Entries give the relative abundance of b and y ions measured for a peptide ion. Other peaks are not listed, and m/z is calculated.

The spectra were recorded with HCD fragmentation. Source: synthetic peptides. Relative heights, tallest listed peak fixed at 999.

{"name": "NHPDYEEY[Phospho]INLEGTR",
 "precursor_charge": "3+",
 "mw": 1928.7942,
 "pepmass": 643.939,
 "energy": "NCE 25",
 "peaks": [[175.119, 90, "y1"], [252.109, 120, "b2"], [276.167, 30, "y2"], [288.161, 40, "y5^2"], [333.188, 490, "y3"], [345.182, 50, "y6^2"], [401.725, 40, "y7^2"], [443.172, 20, "b7^2"], [462.231, 799, "y4"], [464.189, 30, "b4"], [523.239, 30, "y8^2"], [564.687, 669, "b8^2"], [575.315, 539, "y5"], [587.761, 80, "y9^2"], [621.229, 60, "b9^2"], [627.252, 200, "b5"], [678.251, 130, "b10^2"], [689.358, 999, "y6"], [734.793, 190, "b11^2"], [802.442, 220, "y7"], [839.853, 30, "y13^2"], [885.337, 490, "b7"], [1045.471, 100, "y8"], [1128.367, 689, "b8"], [1241.451, 150, "b9"], [1355.494, 100, "b10"]]}

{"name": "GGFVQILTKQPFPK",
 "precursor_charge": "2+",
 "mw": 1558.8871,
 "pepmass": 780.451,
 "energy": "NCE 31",
 "peaks": [[147.113, 110, "y1"], [244.166, 999, "y2"], [262.119, 789, "b3"], [361.187, 400, "b4"], [391.234, 70, "y3"], [488.287, 649, "y4"], [489.246, 200, "b5"], [600.361, 130, "y10^2"], [602.330, 300, "b6"], [616.345, 70, "y5"], [649.895, 150, "y11^2"], [715.414, 170, "b7"], [723.429, 20, "y12^2"], [744.440, 190, "y6"], [816.461, 80, "b8"], [845.488, 500, "y7"], [958.572, 899, "y8"], [1071.656, 569, "y9"], [1072.615, 270, "b10"], [1199.715, 350, "y10"], [1298.783, 30, "y11"], [1316.736, 150, "b12"]]}

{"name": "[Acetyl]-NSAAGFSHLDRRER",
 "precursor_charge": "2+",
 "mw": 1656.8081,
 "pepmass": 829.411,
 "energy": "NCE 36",
 "peaks": [[175.119, 999, "y1"], [244.093, 380, "b2"], [304.162, 190, "y2"], [315.130, 480, "b3"], [386.167, 300, "b4"], [443.188, 350, "b5"], [460.263, 240, "y3"], [590.257, 70, "b6"], [616.364, 280, "y4"], [677.834, 140, "b12^2"], [742.355, 809, "b13^2"], [814.348, 110, "b8"], [927.432, 60, "b9"], [1042.459, 430, "b10"], [1198.560, 80, "b11"], [1354.661, 100, "b12"], [1483.704, 70, "b13"]]}

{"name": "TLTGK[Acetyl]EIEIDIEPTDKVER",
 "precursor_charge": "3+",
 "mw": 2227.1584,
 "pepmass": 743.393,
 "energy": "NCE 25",
 "peaks": [[215.139, 180, "b2"], [316.187, 50, "b3"], [422.730, 50, "y7^2"], [487.251, 10, "y8^2"], [543.314, 20, "b5"], [543.793, 30, "y9^2"], [601.307, 20, "y10^2"], [657.849, 30, "y11^2"], [672.356, 210, "b6"], [722.370, 80, "y12^2"], [778.912, 110, "y13^2"], [785.440, 10, "b7"], [843.433, 220, "y14^2"], [844.452, 100, "y7"], [914.483, 10, "b8"], [928.486, 90, "y15^2"], [956.997, 350, "y16^2"], [973.495, 40, "y8"], [1007.521, 999, "y17^2"], [1086.579, 20, "y9"], [1142.594, 20, "b10"], [1201.606, 30, "y10"], [1314.690, 10, "y11"], [1443.733, 10, "y12"]]}

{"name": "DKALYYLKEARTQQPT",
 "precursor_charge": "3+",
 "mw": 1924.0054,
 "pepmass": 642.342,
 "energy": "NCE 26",
 "peaks": [[120.066, 60, "y1"], [217.118, 819, "y2"], [244.129, 160, "b2"], [315.166, 70, "b3"], [345.177, 20, "y3"], [428.250, 60, "b4"], [529.783, 50, "y9^2"], [562.803, 30, "b9^2"], [574.283, 10, "y5"], [586.325, 20, "y10^2"], [591.314, 50, "b5"], [598.322, 70, "b10^2"], [667.857, 40, "y11^2"], [676.372, 30, "b11^2"], [726.896, 20, "b12^2"], [730.384, 20, "y6"], [749.388, 140, "y12^2"], [754.377, 50, "b6"], [790.925, 150, "b13^2"], [801.421, 40, "y7"], [805.930, 200, "y13^2"], [841.449, 649, "y14^2"], [854.954, 999, "b14^2"], [867.461, 40, "b7"], [903.481, 10, "b15^2"], [930.464, 90, "y8"], [1058.559, 30, "y9"]]}

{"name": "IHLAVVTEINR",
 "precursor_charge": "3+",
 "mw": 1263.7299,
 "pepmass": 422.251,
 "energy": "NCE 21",
 "peaks": [[175.119, 50, "y1"], [201.627, 30, "y3^2"], [251.150, 130, "b2"], [266.148, 10, "y4^2"], [267.674, 10, "b5^2"], [289.162, 200, "y2"], [316.672, 320, "y5^2"], [317.208, 20, "b6^2"], [364.234, 70, "b3"], [366.206, 20, "y6^2"], [367.732, 70, "b7^2"], [402.246, 659, "y3"], [435.271, 190, "b4"], [531.289, 599, "y4"], [534.340, 999, "b5"], [632.336, 939, "y5"], [633.408, 310, "b6"], [731.405, 40, "y6"], [734.456, 50, "b7"], [863.499, 30, "b8"]]}

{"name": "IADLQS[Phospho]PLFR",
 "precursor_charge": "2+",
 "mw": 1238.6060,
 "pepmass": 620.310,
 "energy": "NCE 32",
 "peaks": [[175.119, 779, "y1"], [185.128, 450, "b2"], [300.155, 999, "b3"], [322.187, 180, "y2"], [414.194, 450, "y6^2"], [532.324, 899, "y4"], [699.323, 190, "y5"], [827.381, 190, "y6"], [940.465, 200, "y7"], [1055.492, 310, "y8"], [1126.529, 350, "y9"]]}

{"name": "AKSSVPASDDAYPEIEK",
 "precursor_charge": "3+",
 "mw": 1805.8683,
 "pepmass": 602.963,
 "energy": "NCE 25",
 "peaks": [[147.113, 30, "y1"], [200.139, 40, "b2"], [276.155, 30, "y2"], [285.666, 50, "b6^2"], [308.171, 200, "y5^2"], [321.184, 20, "b7^2"], [364.701, 20, "b8^2"], [374.203, 10, "b4"], [389.239, 30, "y3"], [389.703, 100, "y6^2"], [473.272, 290, "b5"], [479.727, 50, "b10^2"], [482.735, 10, "y8^2"], [515.246, 60, "b11^2"], [518.282, 20, "y4"], [583.764, 20, "y10^2"], [596.778, 20, "b12^2"], [615.335, 999, "y5"], [641.362, 100, "b7"], [667.809, 280, "y12^2"], [717.343, 10, "y13^2"], [728.394, 40, "b8"], [778.398, 350, "y6"], [843.421, 30, "b9"], [849.435, 160, "y7"], [958.448, 70, "b10"], [964.462, 100, "y8"], [1029.485, 170, "b11"], [1079.489, 60, "y9"], [1166.521, 50, "y10"], [1192.548, 40, "b12"], [1237.558, 10, "y11"]]}

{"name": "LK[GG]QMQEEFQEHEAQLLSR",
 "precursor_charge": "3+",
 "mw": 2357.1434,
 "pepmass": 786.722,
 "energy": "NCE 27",
 "peaks": [[175.119, 50, "y1"], [262.151, 60, "y2"], [356.229, 220, "b2"], [375.235, 50, "y3"], [477.262, 110, "y8^2"], [484.288, 190, "b3"], [488.319, 60, "y4"], [501.240, 10, "b7^2"], [541.783, 40, "y9^2"], [605.812, 30, "y10^2"], [615.328, 40, "b4"], [616.378, 70, "y5"], [679.347, 150, "y11^2"], [687.415, 170, "y6"], [703.324, 10, "b10^2"], [743.868, 160, "y12^2"], [771.854, 30, "b11^2"], [808.389, 230, "y13^2"], [816.457, 180, "y7"], [836.375, 30, "b12^2"], [871.894, 30, "b13^2"], [872.429, 270, "b6"], [935.923, 30, "b14^2"], [937.939, 729, "y15^2"], [953.516, 200, "y8"], [992.465, 20, "b15^2"], [1001.472, 50, "b7"], [1001.968, 999, "y16^2"], [1082.559, 140, "y9"], [1092.523, 20, "b17^2"], [1123.037, 60, "y17^2"], [1148.541, 30, "b8"], [1210.617, 80, "y10"], [1357.686, 50, "y11"], [1405.642, 20, "b10"], [1486.729, 30, "y12"], [1615.771, 20, "y13"]]}

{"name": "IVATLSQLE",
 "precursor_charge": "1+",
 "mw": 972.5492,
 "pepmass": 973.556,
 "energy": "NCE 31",
 "peaks": [[148.060, 397, "y1"], [213.160, 821, "b2"], [261.145, 493, "y2"], [284.197, 657, "b3"], [385.245, 999, "b4"], [476.235, 178, "y4"], [498.329, 219, "b5"], [585.361, 178, "b6"], [713.419, 424, "b7"], [826.503, 246, "b8"]]}

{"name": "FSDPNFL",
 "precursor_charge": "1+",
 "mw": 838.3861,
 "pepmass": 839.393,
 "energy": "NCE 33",
 "peaks": [[235.108, 60, "b2"], [279.170, 130, "y2"], [350.135, 210, "b3"], [447.187, 70, "b4"], [490.266, 999, "y4"], [561.230, 290, "b5"], [708.299, 370, "b6"]]}

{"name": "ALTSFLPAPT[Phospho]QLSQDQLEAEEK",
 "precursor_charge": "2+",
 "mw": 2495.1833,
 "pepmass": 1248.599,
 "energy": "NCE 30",
 "peaks": [[147.113, 70, "y1"], [185.128, 70, "b2"], [276.155, 100, "y2"], [286.176, 70, "b3"], [373.208, 60, "b4"], [405.198, 80, "y3"], [476.235, 280, "y4"], [520.277, 539, "b5"], [605.278, 160, "y5"], [633.361, 400, "b6"], [718.362, 110, "y6"], [730.413, 50, "b7"], [801.451, 190, "b8"], [846.420, 150, "y7"], [848.377, 270, "y14^2"], [932.422, 999, "y16^2"], [961.447, 130, "y8"], [988.964, 280, "y17^2"], [1089.506, 120, "y9"], [1176.538, 350, "y10"], [1289.622, 140, "y11"], [1417.681, 50, "y12"], [1695.747, 70, "y14"], [1863.837, 160, "y16"]]}